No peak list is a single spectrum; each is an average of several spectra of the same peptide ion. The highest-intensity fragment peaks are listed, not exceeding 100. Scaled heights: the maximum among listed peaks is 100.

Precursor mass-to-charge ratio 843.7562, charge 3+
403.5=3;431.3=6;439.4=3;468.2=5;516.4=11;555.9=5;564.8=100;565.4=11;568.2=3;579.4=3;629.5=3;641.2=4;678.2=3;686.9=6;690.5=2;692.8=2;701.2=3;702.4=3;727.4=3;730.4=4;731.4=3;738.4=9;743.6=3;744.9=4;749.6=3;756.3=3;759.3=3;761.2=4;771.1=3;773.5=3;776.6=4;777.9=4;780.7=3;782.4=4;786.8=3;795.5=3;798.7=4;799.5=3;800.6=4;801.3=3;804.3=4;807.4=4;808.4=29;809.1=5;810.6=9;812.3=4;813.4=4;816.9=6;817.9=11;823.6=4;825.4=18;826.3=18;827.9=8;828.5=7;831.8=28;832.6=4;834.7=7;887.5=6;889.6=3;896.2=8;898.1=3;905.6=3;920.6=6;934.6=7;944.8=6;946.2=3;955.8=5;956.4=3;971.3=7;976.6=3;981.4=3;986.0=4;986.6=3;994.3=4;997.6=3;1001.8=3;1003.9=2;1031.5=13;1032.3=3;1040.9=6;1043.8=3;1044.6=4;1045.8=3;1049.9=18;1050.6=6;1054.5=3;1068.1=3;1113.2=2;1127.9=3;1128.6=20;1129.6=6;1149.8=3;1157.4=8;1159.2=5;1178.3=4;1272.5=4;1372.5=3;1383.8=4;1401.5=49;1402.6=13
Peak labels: 568.2 is y4, 738.4 is y6 +GL, 934.6 is y8 +PV, 1031.5 is y9 +P, 516.4 is y9^2, 1128.6 is y10 +P, 564.8 is y10^2, 1049.9 is y19^2, 431.3 is b4, 756.3 is b7 +PLD, 1044.6 is b10 +SSN, 1157.4 is b11 +I, 1272.5 is b12 +D, 1401.5 is b13 +E, 896.2 is b17^2, 825.4 is b8-18, 1032.3 is y9 M+1, 1129.6 is y10 M+1, 1402.6 is b13 M+1
Putative peptide: LGM[+15.9949]IPLDSSNIDEPPPVGLEYTR [99%]
Modifications: oxidation on M3 | Monoisotopic mass: 2528.2469 Da | Taxon: Schizosaccharomyces pombe | Order not fixed by the main ion series: L1-I4, P5-D7, S8-N10, P16-V17, G18-L19, E20-R23

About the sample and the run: This sample is of Schizosaccharomyces pombe origin. Precursor fragmentation: CID. MS2 resolution: low (0.5 m/z tolerance).